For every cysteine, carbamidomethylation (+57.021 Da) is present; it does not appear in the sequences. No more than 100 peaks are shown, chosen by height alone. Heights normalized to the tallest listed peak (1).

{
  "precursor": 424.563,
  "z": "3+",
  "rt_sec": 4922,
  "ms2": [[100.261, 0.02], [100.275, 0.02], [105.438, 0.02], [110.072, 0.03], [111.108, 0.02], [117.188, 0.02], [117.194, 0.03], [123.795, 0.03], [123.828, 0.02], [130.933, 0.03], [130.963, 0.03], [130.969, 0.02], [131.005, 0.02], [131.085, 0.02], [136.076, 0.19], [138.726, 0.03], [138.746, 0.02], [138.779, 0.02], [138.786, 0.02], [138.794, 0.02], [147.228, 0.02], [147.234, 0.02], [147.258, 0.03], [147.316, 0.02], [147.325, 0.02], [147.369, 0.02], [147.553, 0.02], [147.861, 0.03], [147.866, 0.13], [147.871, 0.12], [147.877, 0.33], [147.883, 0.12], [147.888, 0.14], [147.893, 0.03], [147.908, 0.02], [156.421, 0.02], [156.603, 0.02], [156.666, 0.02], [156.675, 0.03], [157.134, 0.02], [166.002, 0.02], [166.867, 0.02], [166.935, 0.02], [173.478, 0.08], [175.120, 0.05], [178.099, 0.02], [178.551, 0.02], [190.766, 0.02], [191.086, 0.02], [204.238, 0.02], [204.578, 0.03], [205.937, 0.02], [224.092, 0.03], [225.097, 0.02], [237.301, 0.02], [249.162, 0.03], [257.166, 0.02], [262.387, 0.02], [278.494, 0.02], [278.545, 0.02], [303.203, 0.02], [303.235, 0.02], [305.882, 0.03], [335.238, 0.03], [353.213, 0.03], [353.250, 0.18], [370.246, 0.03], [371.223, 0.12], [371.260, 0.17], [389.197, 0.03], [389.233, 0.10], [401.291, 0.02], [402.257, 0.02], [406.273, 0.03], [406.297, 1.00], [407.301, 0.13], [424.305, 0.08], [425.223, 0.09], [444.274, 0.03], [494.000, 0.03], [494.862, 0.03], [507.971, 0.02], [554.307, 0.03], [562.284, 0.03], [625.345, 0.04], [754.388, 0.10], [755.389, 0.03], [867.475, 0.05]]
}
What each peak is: 175.120 y1; 554.307 y4; 625.345 y5; 754.388 y6; 867.475 y7; 249.162 a2; 110.072 H immonium; 136.076 Y immonium; 755.389 y6 M+1
Likeliest peptide: IYQLEAHLER
Reliability: 0.90
Modifications: none
Calculated mass: 1270.6670 Da
Matched intensity: 11%
Bonds covered: 5 of 9
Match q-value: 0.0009
Species: Nitratidesulfovibrio vulgaris
Order taken from the database: I1-Q3, H7-E9

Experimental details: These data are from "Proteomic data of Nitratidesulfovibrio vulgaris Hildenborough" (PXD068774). The sample originates from Nitratidesulfovibrio vulgaris str. Hildenborough. Conditions of this sample: strain: Hildenborough DSM 644; material: whole cell pellet; treatment: no sulfamethoxazole; dose: 0 µM; medium: hydrogen, acetate, sulfate; time: day 31, late stationary phase; extract: tryptic digest of crude extract. Digestion was done with trypsin. Precursors were fragmented using HCD; instrument: Orbitrap Fusion.